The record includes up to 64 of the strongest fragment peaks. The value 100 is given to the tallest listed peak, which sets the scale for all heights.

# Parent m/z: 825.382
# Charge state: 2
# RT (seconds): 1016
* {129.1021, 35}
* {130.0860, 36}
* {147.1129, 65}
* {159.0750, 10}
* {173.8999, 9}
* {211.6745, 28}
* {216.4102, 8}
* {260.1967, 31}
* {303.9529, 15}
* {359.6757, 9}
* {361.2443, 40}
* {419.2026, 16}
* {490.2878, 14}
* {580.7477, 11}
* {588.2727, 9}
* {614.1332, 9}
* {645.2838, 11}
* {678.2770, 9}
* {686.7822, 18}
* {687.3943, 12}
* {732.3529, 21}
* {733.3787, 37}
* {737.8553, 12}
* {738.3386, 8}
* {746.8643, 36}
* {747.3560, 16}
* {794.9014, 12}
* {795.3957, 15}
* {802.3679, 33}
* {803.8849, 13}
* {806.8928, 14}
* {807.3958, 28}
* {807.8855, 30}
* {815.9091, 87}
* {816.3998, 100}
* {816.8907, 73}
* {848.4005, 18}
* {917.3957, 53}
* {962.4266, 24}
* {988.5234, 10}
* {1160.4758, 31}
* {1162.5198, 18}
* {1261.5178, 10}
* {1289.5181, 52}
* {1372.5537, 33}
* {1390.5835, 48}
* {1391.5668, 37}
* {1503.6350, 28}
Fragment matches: 147.11 y1 +K, 260.20 y2 +I, 361.24 y3 +T, 490.29 y4 +E, 733.38 y6 +NE, 848.40 y7 +D, 732.35 y13²⁺, 588.27 b6, 802.37 b8 +VD, 917.40 b9 +D, 1160.48 b11 +NE, 580.75 b11²⁺, 1289.52 b12 +E, 1390.58 b13 +T, 129.10 y1-H2O, 130.09 y1-NH3, 1372.55 b13-H2O, 686.78 b13-H2O²⁺, 159.08 a2
Proposed peptide: GETSGRVDDNEETIK, 0.99
Mods: none
Elemental formula: C65H108N20O30
Calculated mass: 1648.7540 Da
Bond coverage: 8 of 14
From protein: Adenylate kinase isoenzyme 1 (Ak1, Q9R0Y5)
Protein positions: 133-147
Neutral mass: 1648.749 Da

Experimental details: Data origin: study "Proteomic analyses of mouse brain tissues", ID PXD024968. This sample is of Mus musculus origin. For digestion, trypsin was used. The instrument in this experiment was Q Exactive HF; ions were fragmented by HCD.